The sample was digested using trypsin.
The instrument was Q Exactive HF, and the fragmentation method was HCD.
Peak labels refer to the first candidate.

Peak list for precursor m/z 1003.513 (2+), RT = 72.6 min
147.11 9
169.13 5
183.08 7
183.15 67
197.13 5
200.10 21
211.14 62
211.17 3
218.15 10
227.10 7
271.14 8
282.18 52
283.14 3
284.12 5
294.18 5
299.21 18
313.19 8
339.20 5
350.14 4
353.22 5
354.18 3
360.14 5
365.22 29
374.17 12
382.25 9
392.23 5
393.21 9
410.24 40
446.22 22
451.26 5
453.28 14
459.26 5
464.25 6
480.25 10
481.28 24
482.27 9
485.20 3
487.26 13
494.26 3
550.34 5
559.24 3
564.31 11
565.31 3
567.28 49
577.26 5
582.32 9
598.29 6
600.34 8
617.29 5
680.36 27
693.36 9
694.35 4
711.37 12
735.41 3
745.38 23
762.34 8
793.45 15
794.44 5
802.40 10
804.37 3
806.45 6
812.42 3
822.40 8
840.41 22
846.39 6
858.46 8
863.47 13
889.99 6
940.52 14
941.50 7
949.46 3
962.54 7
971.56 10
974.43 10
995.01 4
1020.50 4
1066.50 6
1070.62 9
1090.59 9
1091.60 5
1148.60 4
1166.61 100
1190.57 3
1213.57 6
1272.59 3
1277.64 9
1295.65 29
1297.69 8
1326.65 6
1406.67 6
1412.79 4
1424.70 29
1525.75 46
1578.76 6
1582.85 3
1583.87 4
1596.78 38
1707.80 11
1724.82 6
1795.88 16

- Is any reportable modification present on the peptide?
  No.

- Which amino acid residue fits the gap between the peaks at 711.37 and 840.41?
  Taking the difference yields 129.04, in agreement with glutamate (E), residue mass 129.04.

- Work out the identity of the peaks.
  147.11 -> y1 +K; 218.15 -> y2 +A; 365.22 -> y3 +F; 480.25 -> y4 +D; 567.28 -> y5 +S; 680.36 -> y6 +I; 793.45 -> y7 +L; 940.52 -> y8 +F; 1166.61 -> y10 +PE; 1295.65 -> y11 +E; 1424.70 -> y12 +E; 1525.75 -> y13 +T; 1596.78 -> y14 +A; 1724.82 -> y15 +Q; 1795.88 -> y16 +A; 211.14 -> b2 +PL; 282.18 -> b3 +A; 410.24 -> b4 +Q; 481.28 -> b5 +A; 582.32 -> b6 +T; 711.37 -> b7 +E; 840.41 -> b8 +E; 1066.50 -> b10 +PE; 1213.57 -> b11 +F; 1326.65 -> b12 +L; 1148.60 -> y10-H2O; 1277.64 -> y11-H2O; 1578.76 -> y14-H2O; 1707.80 -> y15-NH3; 392.23 -> b4-H2O; 393.21 -> b4-NH3; 464.25 -> b5-NH3; 564.31 -> b6-H2O; 693.36 -> b7-H2O; 822.40 -> b8-H2O; 183.15 -> a2; 382.25 -> a4; 453.28 -> a5; 812.42 -> a8; 200.10 -> internal AQ; 227.10 -> internal EP; 271.14 -> internal AQA; 313.19 -> internal LAQ; 350.14 -> internal SDF; 360.14 -> internal TEE; 374.17 -> internal PEF; 487.26 -> internal PEFL; 600.34 -> internal PEFLI

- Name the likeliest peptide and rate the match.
  PLAQATEEPEFLISDFAK (prob. 0.99)